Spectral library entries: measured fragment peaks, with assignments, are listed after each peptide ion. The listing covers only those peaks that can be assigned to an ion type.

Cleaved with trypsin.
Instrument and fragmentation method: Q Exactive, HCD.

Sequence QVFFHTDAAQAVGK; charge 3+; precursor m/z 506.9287
m/z=101.0715 height=13 ion=a_1
m/z=110.0718 height=42 ion=imm H
m/z=120.0812 height=85 ion=imm F
m/z=129.1026 height=73 ion=y_1-H2O
m/z=130.0866 height=28 ion=y_1-NH3
m/z=147.1130 height=100 ion=y_1
m/z=186.1244 height=8 ion=y_2-H2O
m/z=200.1399 height=12 ion=a_2
m/z=204.1345 height=25 ion=y_2
m/z=228.1349 height=30 ion=b_2
m/z=303.2043 height=7 ion=y_3
m/z=374.2421 height=10 ion=y_4
m/z=485.2709 height=8 ion=y_5-NH3
m/z=499.2556 height=9 ion=y_10^2
m/z=502.2986 height=6 ion=y_5
m/z=759.4016 height=6 ion=y_8
m/z=858.3854 height=9 ion=b_7-NH3
m/z=860.4458 height=9 ion=y_9
m/z=929.4178 height=7 ion=b_8-NH3
Probability: 0.99

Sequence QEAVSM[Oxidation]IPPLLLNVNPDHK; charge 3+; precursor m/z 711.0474
m/z=110.0718 height=60 ion=imm H
m/z=129.1027 height=37 ion=y_1-H2O
m/z=130.0866 height=32 ion=y_1-NH3
m/z=147.1131 height=46 ion=y_1
m/z=187.1079 height=30 ion=int. VS
m/z=230.1136 height=11 ion=a_2
m/z=235.0759 height=17 ion=int. SM[Oxidation]
m/z=258.1088 height=10 ion=b_2
m/z=284.1728 height=22 ion=y_2
m/z=308.1986 height=11 ion=int. IPP
m/z=329.1457 height=14 ion=b_3
m/z=496.2534 height=18 ion=y_4
m/z=610.3003 height=16 ion=y_5
m/z=644.2714 height=14 ion=b_6-H2O
m/z=662.2757 height=11 ion=b_6
m/z=669.8841 height=11 ion=y_12-H2O^2
m/z=670.3891 height=16 ion=y_12-H2O^2 iso1
m/z=678.8864 height=100 ion=y_12^2
m/z=709.3663 height=10 ion=y_6
m/z=757.3551 height=23 ion=b_7-H2O
m/z=775.3645 height=22 ion=b_7
m/z=823.4055 height=28 ion=y_7
m/z=936.4919 height=25 ion=y_8
m/z=1049.5814 height=15 ion=y_9
m/z=1259.7125 height=22 ion=y_11
m/z=1356.7703 height=31 ion=y_12
Probability: 0.99

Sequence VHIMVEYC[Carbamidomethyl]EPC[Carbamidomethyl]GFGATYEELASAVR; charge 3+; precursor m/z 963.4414
m/z=102.0555 height=26 ion=imm E
m/z=110.0718 height=58 ion=imm H
m/z=120.0812 height=93 ion=imm F
m/z=133.0434 height=50 ion=imm C(cam)
m/z=136.0760 height=97 ion=imm Y
m/z=175.1194 height=69 ion=y_1
m/z=237.1363 height=55 ion=b_2
m/z=258.0896 height=36 ion=int. PC[Carbamidomethyl]
m/z=290.0815 height=23 ion=int. C[Carbamidomethyl]E
m/z=315.1115 height=34 ion=int. PC[Carbamidomethyl]G
m/z=345.2259 height=19 ion=y_3
m/z=350.2193 height=55 ion=b_3
m/z=432.2579 height=58 ion=y_4
m/z=481.2615 height=40 ion=b_4
m/z=503.2954 height=61 ion=y_5
m/z=580.3316 height=47 ion=b_5
m/z=616.3818 height=45 ion=y_6
m/z=709.3726 height=67 ion=b_6
m/z=745.4244 height=52 ion=y_7
m/z=856.4554 height=27 ion=y_8-H2O
m/z=864.4110 height=64 ion=y_16^2
m/z=872.4368 height=50 ion=b_7
m/z=874.4637 height=90 ion=y_8
m/z=1032.4667 height=27 ion=b_8
m/z=1037.5281 height=82 ion=y_9
m/z=1138.5767 height=95 ion=y_10
m/z=1161.5109 height=75 ion=b_9
m/z=1209.6177 height=47 ion=y_11
m/z=1266.6364 height=100 ion=y_12
m/z=1413.6971 height=18 ion=y_13
m/z=1470.7267 height=31 ion=y_14
m/z=1727.8168 height=17 ion=y_16
Probability: 0.99

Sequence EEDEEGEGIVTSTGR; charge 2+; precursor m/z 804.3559
m/z=102.0557 height=18 ion=a_1
m/z=175.1193 height=8 ion=y_1
m/z=217.0822 height=5 ion=int. ED-CO
m/z=231.0979 height=19 ion=a_2
m/z=232.1408 height=45 ion=y_2
m/z=241.0821 height=23 ion=b_2-H2O
m/z=244.0941 height=6 ion=int. GEG
m/z=245.0771 height=38 ion=int. ED
m/z=259.0923 height=22 ion=b_2
m/z=316.1159 height=8 ion=int. EEG
m/z=333.1889 height=8 ion=y_3
m/z=356.1095 height=46 ion=b_3-H2O
m/z=374.1203 height=24 ion=b_3
m/z=420.2215 height=30 ion=y_4
m/z=485.1519 height=15 ion=b_4-H2O
m/z=503.1650 height=11 ion=b_4
m/z=521.2688 height=61 ion=y_5
m/z=603.3115 height=15 ion=y_6-NH3
m/z=614.1978 height=11 ion=b_5-H2O
m/z=620.3367 height=75 ion=y_6
m/z=632.2062 height=7 ion=b_5
m/z=671.2174 height=7 ion=b_6-H2O
m/z=733.4200 height=19 ion=y_7
m/z=790.4435 height=81 ion=y_8
m/z=800.2632 height=6 ion=b_7-H2O
m/z=857.2845 height=7 ion=b_8-H2O
m/z=875.2902 height=5 ion=b_8
m/z=919.4851 height=24 ion=y_9
m/z=976.5054 height=100 ion=y_10
m/z=1087.5302 height=6 ion=y_11-H2O
m/z=1105.5461 height=43 ion=y_11
m/z=1234.5952 height=14 ion=y_12
m/z=1349.6282 height=20 ion=y_13
Probability: 0.99

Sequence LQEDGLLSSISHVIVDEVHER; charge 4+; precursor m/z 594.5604
m/z=102.0554 height=14 ion=imm E
m/z=110.0719 height=18 ion=imm H
m/z=175.1193 height=23 ion=y_1
m/z=201.1237 height=23 ion=int. LS
m/z=221.1144 height=10 ion=y_3^2
m/z=225.1237 height=23 ion=b_2-NH3
m/z=229.1189 height=15 ion=int. EV
m/z=242.1500 height=52 ion=b_2
m/z=286.1398 height=20 ion=int. DGL
m/z=302.0983 height=18 ion=int. EDG
m/z=304.1627 height=10 ion=y_2
m/z=441.2213 height=24 ion=y_3
m/z=526.2147 height=11 ion=b_5-NH3
m/z=536.2739 height=15 ion=y_14^3
m/z=540.2899 height=13 ion=y_4
m/z=616.8235 height=19 ion=y_10^2
m/z=660.3393 height=26 ion=y_11^2
m/z=669.3312 height=24 ion=y_5
m/z=716.8824 height=11 ion=y_12^2
m/z=760.3967 height=28 ion=y_13^2
m/z=784.3566 height=32 ion=y_6
m/z=803.9140 height=100 ion=y_14^2
m/z=860.4569 height=70 ion=y_15^2
m/z=883.4296 height=41 ion=y_7
m/z=945.5110 height=14 ion=y_17^2
m/z=996.5125 height=63 ion=y_8
m/z=1095.5795 height=27 ion=y_9
Probability: 0.99

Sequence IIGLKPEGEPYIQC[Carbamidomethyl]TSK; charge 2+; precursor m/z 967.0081
m/z=129.1026 height=70 ion=y_1-H2O
m/z=199.1811 height=18 ion=a_2
m/z=227.1030 height=3 ion=int. PE
m/z=227.1757 height=17 ion=b_2
m/z=234.1452 height=6 ion=y_2
m/z=242.1871 height=11 ion=int. LK
m/z=284.1972 height=68 ion=b_3
m/z=299.2106 height=11 ion=int. GLK
m/z=335.1933 height=4 ion=y_3
m/z=369.2860 height=31 ion=a_4
m/z=397.2805 height=17 ion=b_4
m/z=413.1689 height=4 ion=int. PEGE
m/z=495.2226 height=14 ion=y_4
m/z=525.3788 height=4 ion=b_5
m/z=623.2830 height=9 ion=y_5
m/z=704.8308 height=3 ion=y_12^2
m/z=736.3694 height=7 ion=y_6
m/z=751.4725 height=3 ion=b_7
m/z=759.8675 height=7 ion=y_13-H2O^2
m/z=760.3668 height=9 ion=y_13-NH3^2
m/z=768.8729 height=16 ion=y_13^2
m/z=853.9261 height=10 ion=y_15^2
m/z=910.4576 height=2 ion=y_16^2
m/z=937.5387 height=3 ion=b_9
m/z=958.5008 height=3 ion=precursor-NH3^2
m/z=996.4833 height=27 ion=y_8
m/z=1182.5526 height=8 ion=y_10
m/z=1197.6376 height=4 ion=b_11
m/z=1310.7411 height=4 ion=b_12
m/z=1408.6433 height=100 ion=y_12
m/z=1438.8019 height=2 ion=b_13
m/z=1536.7487 height=9 ion=y_13
Probability: 0.99